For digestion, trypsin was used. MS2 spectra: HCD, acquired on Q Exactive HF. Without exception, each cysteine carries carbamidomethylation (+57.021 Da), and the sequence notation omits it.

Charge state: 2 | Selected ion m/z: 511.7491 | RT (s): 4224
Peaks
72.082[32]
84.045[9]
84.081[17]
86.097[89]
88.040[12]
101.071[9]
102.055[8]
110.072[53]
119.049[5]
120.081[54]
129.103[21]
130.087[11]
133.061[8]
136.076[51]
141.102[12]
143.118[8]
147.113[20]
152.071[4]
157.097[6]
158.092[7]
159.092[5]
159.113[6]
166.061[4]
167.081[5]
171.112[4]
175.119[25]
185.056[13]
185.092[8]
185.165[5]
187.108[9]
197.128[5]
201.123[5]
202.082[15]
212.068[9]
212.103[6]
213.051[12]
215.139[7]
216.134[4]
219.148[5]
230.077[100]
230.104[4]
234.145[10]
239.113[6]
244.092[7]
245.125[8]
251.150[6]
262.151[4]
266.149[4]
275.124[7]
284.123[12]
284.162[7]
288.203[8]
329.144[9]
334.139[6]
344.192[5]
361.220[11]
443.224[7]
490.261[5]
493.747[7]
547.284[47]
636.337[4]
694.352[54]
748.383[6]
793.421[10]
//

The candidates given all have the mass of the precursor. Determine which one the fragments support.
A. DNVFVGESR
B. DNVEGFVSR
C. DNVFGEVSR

C
Matches among the b and y ions: 7 for A, 7 for B and 9 for C.

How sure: high
Ions assigned:
- 175.119: y1+ +R
- 262.151: y2+ +S
- 361.220: y3+ +V
- 490.261: y4+ +E
- 547.284: y5+ +G
- 694.352: y6+ +F
- 793.421: y7+ +V
- 230.077: b2+ +DN
- 329.144: b3+ +V
- 158.092: y1-NH3+
- 245.125: y2-NH3+
- 344.192: y3-NH3+
- 212.068: b2-H2O+
- 213.051: b2-NH3+
- 88.040: a1+
- 202.082: a2+
- 159.113: int. VS-CO
- 187.108: int. VS
- 334.139: int. FGE
- 72.082: Imm-V
- 84.045: Imm-E-H2O
- 102.055: Imm-E
- 120.081: Imm-F